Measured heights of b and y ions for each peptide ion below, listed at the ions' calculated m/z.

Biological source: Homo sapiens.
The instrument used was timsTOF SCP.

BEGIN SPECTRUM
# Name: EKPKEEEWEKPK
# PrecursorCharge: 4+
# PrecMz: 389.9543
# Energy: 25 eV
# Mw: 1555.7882
m/z,Relative intensity,Ion
244.1656,734,y2
355.1976,752,b3
372.2605,973,y3
483.2926,633,b4
501.3031,927,y4
601.8062,1000,y9++
650.3326,835,y10++
687.3824,670,y5
816.4250,651,y6
END SPECTRUM

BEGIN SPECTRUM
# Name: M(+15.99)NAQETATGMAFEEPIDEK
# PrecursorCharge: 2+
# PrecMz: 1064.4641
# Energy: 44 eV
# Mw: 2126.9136
m/z,Relative intensity,Ion
276.1554,960,y2
333.1227,656,b3
391.1823,1000,y3
461.1813,768,b4
504.2664,368,y4
590.2239,600,b5
601.3192,904,y5
691.2715,232,b6
730.3618,960,y6
762.3087,776,b7
859.4044,448,y7
863.3564,568,b8
1006.4728,488,y8
1051.4183,72,b10
1077.5099,480,y9
1122.4554,472,b11
1208.5504,416,y10
1265.5718,80,y11
1398.5664,504,b13
1667.7469,152,y15
END SPECTRUM

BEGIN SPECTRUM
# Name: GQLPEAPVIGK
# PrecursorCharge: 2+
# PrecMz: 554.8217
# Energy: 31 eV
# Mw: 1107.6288
m/z,Relative intensity,Ion
317.2183,411,y3
513.3395,135,y5
584.3766,759,y6
713.4192,724,y7
810.4720,1000,y8
END SPECTRUM

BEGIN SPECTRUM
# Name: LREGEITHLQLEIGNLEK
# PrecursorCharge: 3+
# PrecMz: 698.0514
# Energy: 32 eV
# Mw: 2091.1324
m/z,Relative intensity,Ion
468.7485,332,b8++
560.3038,221,y5
578.8323,588,y10++
585.2991,367,b5
589.3198,332,b10++
673.3879,412,y6
698.3832,1000,b6
795.4359,633,b14++
799.4308,261,b7
802.4305,422,y7
1156.6572,101,y10
END SPECTRUM

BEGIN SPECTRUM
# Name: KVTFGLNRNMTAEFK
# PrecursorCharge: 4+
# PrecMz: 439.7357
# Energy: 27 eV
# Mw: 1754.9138
m/z,Relative intensity,Ion
294.1812,682,y2
329.2183,845,b3
458.7718,1000,b8++
476.2867,520,b4
494.2609,574,y4
515.7933,674,b9++
533.3082,589,b5
595.3086,667,y5
612.3137,713,y10++
END SPECTRUM

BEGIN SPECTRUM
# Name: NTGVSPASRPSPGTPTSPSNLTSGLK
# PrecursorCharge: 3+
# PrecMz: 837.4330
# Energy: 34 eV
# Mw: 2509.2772
m/z,Relative intensity,Ion
273.1194,620,b3
372.1878,697,b4
404.2504,472,y4
459.2198,895,b5
601.3248,613,y12++
604.8046,739,b13++
627.3097,324,b7
655.3284,578,b14++
754.3786,747,b16++
870.4428,260,b9
916.5098,901,y9
978.0132,901,y20++
1026.5397,1000,y21++
1054.5276,641,b11
1070.0557,528,y22++
1119.5898,605,y23++
1148.1006,444,y24++
1201.6423,204,y12
1309.6495,542,b14
END SPECTRUM

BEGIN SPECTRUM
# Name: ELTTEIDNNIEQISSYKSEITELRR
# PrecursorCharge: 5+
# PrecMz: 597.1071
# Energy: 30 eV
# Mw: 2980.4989
m/z,Relative intensity,Ion
222.6557,1000,y3++
344.1816,423,b3
445.2293,497,b4
502.2802,886,y8++
566.3276,443,y9++
574.2719,691,b5
647.8593,409,y10++
687.3560,255,b6
691.3754,624,y11++
734.8914,799,y12++
791.4334,658,y13++
802.3829,577,b7
855.4626,618,y14++
916.4258,208,b8
916.5211,356,y7
919.9839,389,y15++
1030.4688,436,b9
END SPECTRUM

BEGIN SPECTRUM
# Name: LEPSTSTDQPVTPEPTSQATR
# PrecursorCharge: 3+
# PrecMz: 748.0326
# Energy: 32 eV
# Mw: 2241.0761
m/z,Relative intensity,Ion
243.1339,422,b2
380.7010,574,y7++
427.2187,496,b4
445.2223,430,y8++
475.2623,252,y4
493.7487,1000,y9++
528.2664,257,b5
544.2726,509,y10++
562.2944,239,y5
615.2985,317,b6
642.3331,487,y12++
663.3420,135,y6
716.3461,278,b7
760.3948,839,y7
814.3997,348,y15++
831.3730,209,b8
889.4374,391,y8
908.4396,518,y17++
959.4316,304,b9
986.4902,478,y9
1000.4820,361,y19++
1087.5378,322,y10
1155.5529,165,b11
1256.6005,244,b12
END SPECTRUM